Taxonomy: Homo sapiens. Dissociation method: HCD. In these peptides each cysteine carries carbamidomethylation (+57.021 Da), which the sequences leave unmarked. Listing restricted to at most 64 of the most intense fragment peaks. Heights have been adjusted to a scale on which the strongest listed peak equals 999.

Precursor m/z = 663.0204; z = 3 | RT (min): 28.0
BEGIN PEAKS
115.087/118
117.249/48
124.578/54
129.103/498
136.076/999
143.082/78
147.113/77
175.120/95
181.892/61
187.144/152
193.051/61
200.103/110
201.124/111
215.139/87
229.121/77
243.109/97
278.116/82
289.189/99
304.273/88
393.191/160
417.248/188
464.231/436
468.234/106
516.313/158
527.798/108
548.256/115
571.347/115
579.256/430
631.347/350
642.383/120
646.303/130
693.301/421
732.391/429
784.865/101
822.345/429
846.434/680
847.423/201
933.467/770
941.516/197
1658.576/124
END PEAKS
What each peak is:
ion	m/z
y1+	147.113
y3+	289.189
y4+	417.248
y5+	516.313
y6+	631.347
y7+	732.391
y8+	846.434
y9+	933.467
b2+	229.121
b5+	571.347
b6+	642.383
b9+	941.516
b10++	527.798
y1-H2O+	129.103
a2+	201.124
Candidate: Q(deam)VKTIAQGNLSNTDVQAAK (confidence 99%)
Mods: deamidation on Q1 | Mass error: +0.6 ppm | Bonds covered: 12 of 18 | From protein: Cytochrome b-c1 complex subunit 2, mitochondrial (UQCRC2, P22695) | Organism: Homo sapiens | Precursor neutral mass: 1986.039 Da